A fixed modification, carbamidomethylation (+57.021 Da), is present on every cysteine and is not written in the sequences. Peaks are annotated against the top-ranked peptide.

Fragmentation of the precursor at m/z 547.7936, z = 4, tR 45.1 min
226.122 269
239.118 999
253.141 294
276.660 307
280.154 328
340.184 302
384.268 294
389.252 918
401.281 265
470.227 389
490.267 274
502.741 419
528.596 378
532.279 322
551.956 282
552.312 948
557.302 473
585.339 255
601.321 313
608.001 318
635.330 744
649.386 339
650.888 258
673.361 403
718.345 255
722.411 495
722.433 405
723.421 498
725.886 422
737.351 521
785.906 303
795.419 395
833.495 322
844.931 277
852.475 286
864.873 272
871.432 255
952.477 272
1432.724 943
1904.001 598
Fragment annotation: 389.252 y3, 552.312 y4, 276.660 y4^2, 722.411 y6, 725.886 y12^2, 844.931 y14^2, 601.321 y15^3, 1432.724 y12-18, 785.906 y13-17^2, 833.495 b8-18
Interpretation: ATLTLTHLNKEDEGLYTLR
Estimated probability: 0.90
PTMs: none | Monoisotopic mass: 2187.1535 Da | Precursor mass error: -3.8 ppm | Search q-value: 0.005 | Order not fixed by the main ion series: A1-T4, T6-H7, L8-E13, G14-L15, T17-R19

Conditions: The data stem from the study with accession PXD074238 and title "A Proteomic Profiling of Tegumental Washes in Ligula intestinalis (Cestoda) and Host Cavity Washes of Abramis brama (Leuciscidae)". The study characterises the host–parasite interface between Ligula intestinalis plerocercoids and their fish host, the common bream. Proteomes of tegumental washes from the parasite surface and of body cavity washes from infected and uninfected bream were compared, with each sample run in duplicate. Conditions of this sample: extract: PBS wash with protease inhibitors. The digest was prepared with trypsin. The experiment used timsTOF Pro as its mass spectrometer.